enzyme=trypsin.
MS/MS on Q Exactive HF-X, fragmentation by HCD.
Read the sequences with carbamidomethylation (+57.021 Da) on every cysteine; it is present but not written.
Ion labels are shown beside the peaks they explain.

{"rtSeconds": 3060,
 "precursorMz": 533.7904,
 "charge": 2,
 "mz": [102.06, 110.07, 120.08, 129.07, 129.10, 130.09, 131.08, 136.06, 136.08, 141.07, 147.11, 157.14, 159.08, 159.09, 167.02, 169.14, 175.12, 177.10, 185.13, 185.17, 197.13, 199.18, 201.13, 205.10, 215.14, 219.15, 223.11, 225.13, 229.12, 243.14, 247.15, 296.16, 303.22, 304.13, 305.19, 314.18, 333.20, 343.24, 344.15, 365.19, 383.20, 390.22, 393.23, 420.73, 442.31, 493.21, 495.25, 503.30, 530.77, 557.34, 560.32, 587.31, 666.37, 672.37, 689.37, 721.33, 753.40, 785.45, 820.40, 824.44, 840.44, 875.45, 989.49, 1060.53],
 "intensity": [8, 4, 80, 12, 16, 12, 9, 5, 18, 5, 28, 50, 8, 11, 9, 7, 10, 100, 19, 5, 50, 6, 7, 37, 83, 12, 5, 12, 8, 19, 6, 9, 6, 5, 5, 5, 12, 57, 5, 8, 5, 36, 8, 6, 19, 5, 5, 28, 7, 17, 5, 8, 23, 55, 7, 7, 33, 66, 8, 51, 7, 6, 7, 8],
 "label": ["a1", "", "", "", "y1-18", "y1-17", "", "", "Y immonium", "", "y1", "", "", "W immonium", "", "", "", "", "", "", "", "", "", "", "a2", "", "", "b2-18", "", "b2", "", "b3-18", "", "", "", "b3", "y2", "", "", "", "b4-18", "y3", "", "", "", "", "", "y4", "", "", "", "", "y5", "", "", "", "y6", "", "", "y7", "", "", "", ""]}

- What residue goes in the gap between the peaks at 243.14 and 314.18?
  Gap: 71.04 | Match: alanine (A) | Residue mass: 71.04

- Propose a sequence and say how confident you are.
  EIASYLGWK (confidence 0.99)
Looks chimeric with: AIELLANWEQEKR [z=3] - y1 175.12, b2 185.13, y2 303.22, y4 560.32, y5 689.37, y6 875.45, y7 989.49, y8 1060.53